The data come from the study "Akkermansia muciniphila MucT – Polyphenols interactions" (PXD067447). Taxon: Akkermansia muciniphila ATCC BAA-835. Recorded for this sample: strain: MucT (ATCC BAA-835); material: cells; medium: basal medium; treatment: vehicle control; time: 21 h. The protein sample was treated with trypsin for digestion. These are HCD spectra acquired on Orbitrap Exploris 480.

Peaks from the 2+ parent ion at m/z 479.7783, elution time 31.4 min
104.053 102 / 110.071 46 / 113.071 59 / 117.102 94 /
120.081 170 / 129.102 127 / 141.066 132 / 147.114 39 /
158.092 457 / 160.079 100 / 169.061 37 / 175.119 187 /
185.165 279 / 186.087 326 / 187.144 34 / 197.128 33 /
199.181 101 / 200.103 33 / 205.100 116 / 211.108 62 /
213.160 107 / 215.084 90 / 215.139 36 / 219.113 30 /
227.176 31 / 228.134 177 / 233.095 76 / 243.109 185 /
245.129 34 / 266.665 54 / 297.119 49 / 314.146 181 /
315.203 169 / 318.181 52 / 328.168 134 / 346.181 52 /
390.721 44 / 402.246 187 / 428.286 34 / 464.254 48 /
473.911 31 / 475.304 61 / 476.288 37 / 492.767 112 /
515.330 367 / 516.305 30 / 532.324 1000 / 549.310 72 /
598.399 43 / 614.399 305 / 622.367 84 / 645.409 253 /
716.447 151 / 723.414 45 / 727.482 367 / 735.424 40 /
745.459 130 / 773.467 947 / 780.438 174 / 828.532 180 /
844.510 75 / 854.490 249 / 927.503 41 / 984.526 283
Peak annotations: 175.119 = y1; 532.324 = y4; 266.665 = y4^2; 645.409 = y5; 716.447 = y6; 773.467 = y7; 844.510 = y8; 186.087 = b2; 243.109 = b3; 314.146 = b4; 169.061 = b2-NH3; 297.119 = b4-NH3; 158.092 = a2; 200.103 = internal AGA; 245.129 = internal PF; 120.081 = imm(F)
Suggested sequence: NAGAIPFLR (0.99)
Calculated monoisotopic mass: 957.5396 Da | Error: +2.6 ppm | Share of listed intensity explained: 44% | Cleavages seen: 6 of 8 | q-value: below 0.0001 | Source protein: Aminopeptidase (Amuc_1280, B2URM0) | Organism: Akkermansia muciniphila | Measured neutral mass: 957.542 Da
Probably co-isolated: MTLVLGGIR [z=2] - 233.095 = b2; 346.181 = b3; 402.246 = y4; 515.330 = y5; 614.399 = y6; 727.482 = y7; 828.532 = y8